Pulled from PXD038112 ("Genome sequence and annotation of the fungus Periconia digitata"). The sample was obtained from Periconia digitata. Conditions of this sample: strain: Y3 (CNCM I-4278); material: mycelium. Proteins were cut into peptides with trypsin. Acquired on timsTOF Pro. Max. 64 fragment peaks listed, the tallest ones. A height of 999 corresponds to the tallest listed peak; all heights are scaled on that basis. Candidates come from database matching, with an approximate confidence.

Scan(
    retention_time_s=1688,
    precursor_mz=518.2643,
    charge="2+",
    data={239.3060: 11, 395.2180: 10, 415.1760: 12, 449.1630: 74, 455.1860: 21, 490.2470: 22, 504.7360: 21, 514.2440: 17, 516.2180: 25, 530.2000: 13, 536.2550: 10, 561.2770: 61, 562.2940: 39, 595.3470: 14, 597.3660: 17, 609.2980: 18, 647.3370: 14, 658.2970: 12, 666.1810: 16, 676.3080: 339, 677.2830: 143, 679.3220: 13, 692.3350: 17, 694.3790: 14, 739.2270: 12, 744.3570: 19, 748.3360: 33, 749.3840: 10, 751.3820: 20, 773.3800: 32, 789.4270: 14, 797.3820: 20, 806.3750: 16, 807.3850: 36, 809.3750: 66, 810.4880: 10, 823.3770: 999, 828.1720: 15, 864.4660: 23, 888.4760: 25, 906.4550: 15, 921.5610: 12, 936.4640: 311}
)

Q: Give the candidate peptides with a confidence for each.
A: VLFDADIDK, probability 0.99

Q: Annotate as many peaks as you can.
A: 823.3770 (y7), 676.3080 (y6), 936.4640 (y8), 449.1630 (internal FDAD), 561.2770 (y5), 490.2470 (y4), 658.2970 (y6-H2O), 415.1760 (internal DADI)

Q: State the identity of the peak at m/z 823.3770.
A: m/z 823.3770, ion y7, the last 7 residues (FDADIDK), charge 1+.

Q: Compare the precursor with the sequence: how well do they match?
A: Calculation gives m/z 518.2715, hence an error of -13.9 ppm.